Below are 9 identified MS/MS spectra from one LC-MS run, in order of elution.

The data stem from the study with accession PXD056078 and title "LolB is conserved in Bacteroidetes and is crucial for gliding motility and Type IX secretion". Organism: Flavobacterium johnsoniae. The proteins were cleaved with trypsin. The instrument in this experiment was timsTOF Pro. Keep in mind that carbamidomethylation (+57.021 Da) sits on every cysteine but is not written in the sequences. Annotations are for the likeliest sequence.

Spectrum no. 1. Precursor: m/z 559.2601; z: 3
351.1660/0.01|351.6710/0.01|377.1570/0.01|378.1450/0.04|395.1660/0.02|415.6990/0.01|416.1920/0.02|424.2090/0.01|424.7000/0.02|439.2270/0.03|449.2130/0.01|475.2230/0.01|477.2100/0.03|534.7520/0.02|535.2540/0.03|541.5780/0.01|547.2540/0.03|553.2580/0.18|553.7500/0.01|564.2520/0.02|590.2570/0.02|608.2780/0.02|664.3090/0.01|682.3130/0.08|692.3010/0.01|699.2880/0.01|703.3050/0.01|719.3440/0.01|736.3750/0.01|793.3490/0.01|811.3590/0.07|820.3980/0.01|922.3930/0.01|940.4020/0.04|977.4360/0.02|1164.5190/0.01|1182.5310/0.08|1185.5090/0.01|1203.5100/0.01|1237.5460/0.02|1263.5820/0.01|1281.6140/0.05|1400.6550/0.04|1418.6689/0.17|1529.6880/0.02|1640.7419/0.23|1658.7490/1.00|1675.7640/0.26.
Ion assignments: [(439.2270, "y(3)"), (682.3130, "y(5)"), (811.3590, "y(6)"), (940.4020, "y(7)"), (534.7520, "y(8)++"), (1182.5310, "y(9)"), (1281.6140, "y(10)"), (1418.6689, "y(11)"), (395.1660, "b(3)"), (608.2780, "b(5)"), (736.3750, "b(6)"), (1237.5460, "b(10)"), (664.3090, "y(5)-H2O"), (793.3490, "y(6)-H2O"), (922.3930, "y(7)-H2O"), (1164.5190, "y(9)-H2O"), (1400.6550, "y(11)-H2O"), (1529.6880, "y(12)-H2O"), (377.1570, "b(3)-H2O"), (378.1450, "b(3)-NH3"), (477.2100, "b(4)-NH3"), (719.3440, "b(6)-NH3"), (424.2090, "b(7)-H2O++"), (424.7000, "b(7)-NH3++"), (977.4360, "b(8)-NH3"), (692.3010, "b(11)-NH3++"), (553.2580, "precursor-H2O+++"), (1675.7640, "precursor")]
Best candidate: QEHVNKEEENYTR, probability 99%
Mods: none
Molecular formula: C69H106N22O27
Share of listed intensity explained: 47%
Bonds covered: 8 of 12
Species: Flavobacterium johnsoniae
Residues whose order the peaks leave open: Q1-E2, E9-N10, Y11-R13

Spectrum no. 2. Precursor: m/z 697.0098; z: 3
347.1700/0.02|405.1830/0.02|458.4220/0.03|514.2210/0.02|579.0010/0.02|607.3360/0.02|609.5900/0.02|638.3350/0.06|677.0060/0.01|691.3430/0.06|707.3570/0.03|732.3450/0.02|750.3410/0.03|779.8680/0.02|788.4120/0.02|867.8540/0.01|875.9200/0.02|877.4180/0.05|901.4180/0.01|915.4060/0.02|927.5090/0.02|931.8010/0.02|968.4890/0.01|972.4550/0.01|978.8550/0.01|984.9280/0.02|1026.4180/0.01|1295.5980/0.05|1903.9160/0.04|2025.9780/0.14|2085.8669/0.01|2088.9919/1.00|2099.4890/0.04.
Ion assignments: [(788.4120, "y(8)"), (638.3350, "y(12)++"), (1903.9160, "y(17)"), (1026.4180, "b(9)"), (915.4060, "b(17)++"), (2088.9919, "precursor")]
Best candidate: NAM(+15.99)KESHPDKFVGDEAGLK, probability 90%
Mods: oxidation on M3
Molecular formula: C89H141N25O31S
Share of listed intensity explained: 61%
Bonds covered: 5 of 18
Species: Flavobacterium johnsoniae
Residues whose order the peaks leave open: N1-A2, M3-H7, P8-D9, K10-F11, V12-G17, L18-K19

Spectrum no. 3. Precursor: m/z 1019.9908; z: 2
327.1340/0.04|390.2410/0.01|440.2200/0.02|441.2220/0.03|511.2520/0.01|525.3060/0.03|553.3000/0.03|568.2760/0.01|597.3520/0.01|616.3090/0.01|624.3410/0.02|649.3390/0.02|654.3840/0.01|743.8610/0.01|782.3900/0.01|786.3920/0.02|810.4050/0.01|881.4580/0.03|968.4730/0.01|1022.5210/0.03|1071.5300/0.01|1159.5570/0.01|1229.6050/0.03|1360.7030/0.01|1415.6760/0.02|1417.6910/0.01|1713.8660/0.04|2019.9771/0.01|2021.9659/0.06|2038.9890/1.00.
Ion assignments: [(649.3390, "y(6)"), (786.3920, "y(7)"), (1071.5300, "y(10)"), (1229.6050, "y(12)"), (1415.6760, "y(14)"), (743.8610, "y(15)++"), (327.1340, "b(2)"), (440.2200, "b(3)"), (553.3000, "b(4)"), (624.3410, "b(5)"), (810.4050, "b(7)"), (968.4730, "b(9)"), (881.4580, "y(8)-H2O"), (525.3060, "a(4)"), (2038.9890, "precursor")]
Best candidate: YYIIAGEASGDLHGSNLMK, probability 90%
Mods: none
Molecular formula: C90H139N23O29S
Share of listed intensity explained: 81%
Bonds covered: 8 of 18
Residues whose order the peaks leave open: G6-E7, A8-S9, G10-L12, G14-K19

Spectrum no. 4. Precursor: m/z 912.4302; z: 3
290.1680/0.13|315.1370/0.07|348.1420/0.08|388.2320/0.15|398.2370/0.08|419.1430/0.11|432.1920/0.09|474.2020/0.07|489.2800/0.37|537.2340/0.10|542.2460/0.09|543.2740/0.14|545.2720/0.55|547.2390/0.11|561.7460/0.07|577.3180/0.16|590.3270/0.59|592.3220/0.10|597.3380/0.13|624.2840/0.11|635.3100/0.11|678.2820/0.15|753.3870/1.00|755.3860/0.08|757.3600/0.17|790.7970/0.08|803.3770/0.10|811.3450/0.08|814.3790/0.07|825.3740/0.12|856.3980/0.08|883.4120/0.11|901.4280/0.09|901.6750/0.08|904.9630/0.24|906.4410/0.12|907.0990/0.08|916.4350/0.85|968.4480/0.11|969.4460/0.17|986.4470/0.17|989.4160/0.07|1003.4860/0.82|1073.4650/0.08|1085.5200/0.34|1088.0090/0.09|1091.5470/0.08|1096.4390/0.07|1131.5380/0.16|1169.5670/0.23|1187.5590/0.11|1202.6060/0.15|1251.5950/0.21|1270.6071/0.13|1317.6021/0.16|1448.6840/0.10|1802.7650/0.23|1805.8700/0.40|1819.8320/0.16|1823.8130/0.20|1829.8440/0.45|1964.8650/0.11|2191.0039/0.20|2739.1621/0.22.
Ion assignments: [(388.2320, "y(4)"), (489.2800, "y(5)"), (590.3270, "y(6)"), (753.3870, "y(7)"), (916.4350, "y(8)"), (1003.4860, "y(9)"), (1131.5380, "y(10)"), (1317.6021, "y(12)"), (2191.0039, "y(21)"), (398.2370, "b(4)"), (545.2720, "b(5)"), (757.3600, "b(7)"), (814.3790, "b(8)"), (986.4470, "b(10)"), (1085.5200, "b(11)"), (1819.8320, "b(18)"), (968.4480, "b(10)-H2O"), (969.4460, "b(10)-NH3"), (1169.5670, "b(12)-NH3"), (1270.6071, "b(13)-NH3"), (1802.7650, "b(18)-NH3"), (1964.8650, "b(19)-H2O"), (906.4410, "precursor-H2O+++"), (432.1920, "internal-NAVM(+15.99)")]
Best candidate: INAVM(+15.99)PDGTAVTTMDAQSYYTTVGGR, probability 99%
Mods: oxidation on M5
Molecular formula: C115H183N31O42S2
Share of listed intensity explained: 58%
Bonds covered: 14 of 25
Species: Flavobacterium johnsoniae
Residues whose order the peaks leave open: I1-V4, P6-D7, T9-A10, T12-M14, D15-A16, V23-R26

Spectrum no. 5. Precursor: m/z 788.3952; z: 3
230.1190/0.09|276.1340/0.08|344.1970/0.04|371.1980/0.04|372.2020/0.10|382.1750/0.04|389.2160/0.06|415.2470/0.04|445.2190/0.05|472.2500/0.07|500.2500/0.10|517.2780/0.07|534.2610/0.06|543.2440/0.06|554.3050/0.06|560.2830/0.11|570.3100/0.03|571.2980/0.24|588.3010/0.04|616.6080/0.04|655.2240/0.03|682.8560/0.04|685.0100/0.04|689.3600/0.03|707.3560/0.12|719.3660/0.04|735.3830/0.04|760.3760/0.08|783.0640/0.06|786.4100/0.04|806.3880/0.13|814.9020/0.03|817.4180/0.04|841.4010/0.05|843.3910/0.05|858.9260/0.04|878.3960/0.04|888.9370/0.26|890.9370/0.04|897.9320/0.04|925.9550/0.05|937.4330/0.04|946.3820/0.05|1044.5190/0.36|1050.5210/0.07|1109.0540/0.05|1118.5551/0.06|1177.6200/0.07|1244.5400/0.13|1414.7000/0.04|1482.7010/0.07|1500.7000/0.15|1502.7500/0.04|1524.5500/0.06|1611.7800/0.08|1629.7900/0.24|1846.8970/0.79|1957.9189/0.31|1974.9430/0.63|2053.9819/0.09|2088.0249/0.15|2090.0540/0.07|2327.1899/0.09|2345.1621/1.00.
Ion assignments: [(560.2830, "y(4)"), (760.3760, "y(6)"), (707.3560, "y(12)++"), (814.9020, "y(14)++"), (1846.8970, "y(16)"), (1974.9430, "y(17)"), (2088.0249, "y(18)"), (1044.5190, "y(18)++"), (276.1340, "b(2)"), (389.2160, "b(3)"), (517.2780, "b(4)"), (735.3830, "b(6)"), (1109.0540, "b(19)++"), (1482.7010, "y(13)-H2O"), (1611.7800, "y(14)-NH3"), (806.3880, "y(14)-NH3++"), (1957.9189, "y(17)-NH3"), (500.2500, "b(4)-NH3"), (570.3100, "b(5)-H2O"), (571.2980, "b(5)-NH3")]
Best candidate: QFLQAFQSPEVEKAAEHEFK, probability 90%
Mods: none
Molecular formula: C108H159N27O33
Share of listed intensity explained: 48%
Bonds covered: 8 of 19
Species: Flavobacterium johnsoniae
Residues whose order the peaks leave open: Q1-F2, A5-F6, Q7-S8, P9-A14, A15-E16, H17-F19

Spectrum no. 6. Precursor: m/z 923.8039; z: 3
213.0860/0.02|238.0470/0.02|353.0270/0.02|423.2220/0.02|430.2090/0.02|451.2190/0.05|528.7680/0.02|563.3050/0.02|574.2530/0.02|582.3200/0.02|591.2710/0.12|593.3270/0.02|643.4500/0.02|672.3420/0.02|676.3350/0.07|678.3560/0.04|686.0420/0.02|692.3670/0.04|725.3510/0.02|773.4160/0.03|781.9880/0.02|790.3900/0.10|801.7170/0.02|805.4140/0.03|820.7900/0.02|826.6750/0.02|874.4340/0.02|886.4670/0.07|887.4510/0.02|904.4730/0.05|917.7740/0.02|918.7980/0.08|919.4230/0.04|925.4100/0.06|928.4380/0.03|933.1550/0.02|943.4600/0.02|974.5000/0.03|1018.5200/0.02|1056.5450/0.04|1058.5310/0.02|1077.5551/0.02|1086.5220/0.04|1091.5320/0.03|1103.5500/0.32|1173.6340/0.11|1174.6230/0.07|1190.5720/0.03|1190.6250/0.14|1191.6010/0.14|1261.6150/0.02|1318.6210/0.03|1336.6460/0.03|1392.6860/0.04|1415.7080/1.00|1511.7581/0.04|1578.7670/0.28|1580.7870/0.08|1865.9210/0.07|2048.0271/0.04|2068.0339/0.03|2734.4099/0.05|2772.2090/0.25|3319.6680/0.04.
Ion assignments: [(1103.5500, "y(10)"), (1190.5720, "y(11)"), (1261.6150, "y(12)"), (1415.7080, "y(14)"), (1578.7670, "y(15)"), (1865.9210, "y(18)"), (591.2710, "b(5)"), (805.4140, "b(7)"), (904.4730, "b(8)"), (773.4160, "y(7)-NH3"), (1086.5220, "y(10)-NH3"), (2048.0271, "y(20)-H2O"), (574.2530, "b(5)-NH3"), (886.4670, "b(8)-H2O"), (887.4510, "b(8)-NH3"), (974.5000, "b(9)-NH3"), (1173.6340, "b(11)-H2O"), (451.2190, "internal-STVY")]
Best candidate: FETNVITVSTVYPGASPSEVENTVTK, probability 90%
Mods: none
Molecular formula: C122H193N29O44
Share of listed intensity explained: 54%
Bonds covered: 8 of 25
Species: Flavobacterium johnsoniae
Residues whose order the peaks leave open: F1-V5, I6-T7, S9-V11, P13-G14, P17-K26

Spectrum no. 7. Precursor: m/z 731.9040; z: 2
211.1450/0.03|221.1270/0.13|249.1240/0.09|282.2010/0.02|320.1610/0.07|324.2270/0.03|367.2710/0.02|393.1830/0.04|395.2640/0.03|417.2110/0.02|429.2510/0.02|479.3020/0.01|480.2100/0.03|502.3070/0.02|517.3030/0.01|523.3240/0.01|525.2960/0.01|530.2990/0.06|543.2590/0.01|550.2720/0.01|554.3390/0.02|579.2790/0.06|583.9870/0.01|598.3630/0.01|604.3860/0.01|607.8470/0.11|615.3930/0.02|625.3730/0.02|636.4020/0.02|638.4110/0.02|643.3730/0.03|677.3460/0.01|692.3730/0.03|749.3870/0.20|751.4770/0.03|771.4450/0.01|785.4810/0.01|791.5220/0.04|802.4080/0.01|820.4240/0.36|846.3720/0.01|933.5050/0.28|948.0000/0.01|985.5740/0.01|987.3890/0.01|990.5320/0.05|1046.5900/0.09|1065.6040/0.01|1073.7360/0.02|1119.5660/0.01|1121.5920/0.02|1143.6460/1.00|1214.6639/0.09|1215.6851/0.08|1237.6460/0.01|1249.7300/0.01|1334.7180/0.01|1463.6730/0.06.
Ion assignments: [(393.1830, "y(3)"), (480.2100, "y(4)"), (579.2790, "y(5)"), (692.3730, "y(6)"), (749.3870, "y(7)"), (820.4240, "y(8)"), (933.5050, "y(9)"), (1046.5900, "y(10)"), (1143.6460, "y(11)"), (1214.6639, "y(12)"), (607.8470, "y(12)++"), (249.1240, "b(2)"), (320.1610, "b(3)"), (417.2110, "b(4)"), (530.2990, "b(5)"), (643.3730, "b(6)"), (771.4450, "b(8)"), (802.4080, "y(8)-H2O"), (625.3730, "b(6)-H2O"), (221.1270, "a(2)"), (211.1450, "internal-PI"), (324.2270, "internal-PII"), (395.2640, "internal-APII"), (429.2510, "internal-FAPI")]
Best candidate: TFAPIIAGIVSMDK, probability 99%
Mods: none
Molecular formula: C67H111N15O19S
Share of listed intensity explained: 81%
Bonds covered: 10 of 13
Residues whose order the peaks leave open: T1-F2, M12-K14

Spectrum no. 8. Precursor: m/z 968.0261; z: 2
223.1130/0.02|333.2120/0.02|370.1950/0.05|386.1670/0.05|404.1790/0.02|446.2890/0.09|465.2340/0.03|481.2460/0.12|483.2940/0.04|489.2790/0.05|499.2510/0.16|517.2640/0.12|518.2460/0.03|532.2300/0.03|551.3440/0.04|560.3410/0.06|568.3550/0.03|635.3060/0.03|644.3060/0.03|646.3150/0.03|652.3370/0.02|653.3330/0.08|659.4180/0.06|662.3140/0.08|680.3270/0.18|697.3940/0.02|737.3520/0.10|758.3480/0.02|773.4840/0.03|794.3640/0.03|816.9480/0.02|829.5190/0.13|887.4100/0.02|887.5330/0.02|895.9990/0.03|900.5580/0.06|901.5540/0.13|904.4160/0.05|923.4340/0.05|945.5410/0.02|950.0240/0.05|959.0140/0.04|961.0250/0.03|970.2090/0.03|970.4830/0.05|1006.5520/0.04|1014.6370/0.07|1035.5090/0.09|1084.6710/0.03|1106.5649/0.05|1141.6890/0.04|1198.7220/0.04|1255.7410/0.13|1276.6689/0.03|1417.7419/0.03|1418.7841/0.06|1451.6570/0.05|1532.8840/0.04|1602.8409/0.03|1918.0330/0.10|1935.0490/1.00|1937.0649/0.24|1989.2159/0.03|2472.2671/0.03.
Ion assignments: [(333.2120, "y(3)"), (446.2890, "y(4)"), (560.3410, "y(5)"), (659.4180, "y(6)"), (829.5190, "y(8)"), (900.5580, "y(9)"), (1084.6710, "y(11)"), (1141.6890, "y(12)"), (1198.7220, "y(13)"), (1255.7410, "y(14)"), (1418.7841, "y(15)"), (895.9990, "y(19)++"), (404.1790, "b(5)"), (517.2640, "b(6)"), (680.3270, "b(7)"), (737.3520, "b(8)"), (794.3640, "b(9)"), (1035.5090, "b(12)"), (1106.5649, "b(13)"), (1276.6689, "b(15)"), (1602.8409, "b(18)"), (386.1670, "b(5)-H2O"), (499.2510, "b(6)-H2O"), (662.3140, "b(7)-H2O"), (904.4160, "b(11)-H2O"), (959.0140, "precursor-H2O++"), (1935.0490, "precursor"), (465.2340, "internal-STLY")]
Best candidate: GSASTLYGGGAIAGLVNLVSK, probability 99%
Mods: none
Molecular formula: C85H143N23O28
Share of listed intensity explained: 62%
Bonds covered: 13 of 20
Species: Flavobacterium johnsoniae
Residues whose order the peaks leave open: G1-S2, A3-T5, A11-I12, G14-L15, V19-K21

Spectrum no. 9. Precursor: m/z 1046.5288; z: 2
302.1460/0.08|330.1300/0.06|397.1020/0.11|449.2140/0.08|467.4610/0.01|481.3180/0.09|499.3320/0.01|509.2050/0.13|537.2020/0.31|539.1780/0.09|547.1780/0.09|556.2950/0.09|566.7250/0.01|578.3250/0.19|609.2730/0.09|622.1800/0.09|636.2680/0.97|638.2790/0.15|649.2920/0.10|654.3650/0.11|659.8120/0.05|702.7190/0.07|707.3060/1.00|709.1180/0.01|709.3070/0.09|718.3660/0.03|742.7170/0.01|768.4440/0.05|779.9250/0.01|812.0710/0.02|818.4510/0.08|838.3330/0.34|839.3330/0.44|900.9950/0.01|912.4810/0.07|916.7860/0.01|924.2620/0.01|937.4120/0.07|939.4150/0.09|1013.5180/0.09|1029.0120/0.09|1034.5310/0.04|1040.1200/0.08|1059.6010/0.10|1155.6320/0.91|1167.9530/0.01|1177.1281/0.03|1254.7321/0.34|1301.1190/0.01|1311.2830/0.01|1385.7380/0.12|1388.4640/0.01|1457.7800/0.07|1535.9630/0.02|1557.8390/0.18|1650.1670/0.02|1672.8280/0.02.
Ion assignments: [(718.3660, "y(6)"), (1155.6320, "y(10)"), (578.3250, "y(10)++"), (1385.7380, "y(12)"), (537.2020, "b(4)"), (636.2680, "b(5)"), (707.3060, "b(6)"), (838.3330, "b(7)"), (937.4120, "b(8)"), (509.2050, "a(4)")]
Best candidate: (-17.03)-QYDFVAMVPLQVQNSIEK, probability 90%
Mods: cyclisation to pyroglutamate on the N-terminus
Molecular formula: C95H146N22O29S
Share of listed intensity explained: 54%
Bonds covered: 6 of 17
Species: Flavobacterium johnsoniae
Residues whose order the peaks leave open: Q1-F4, P9-V12, Q13-K18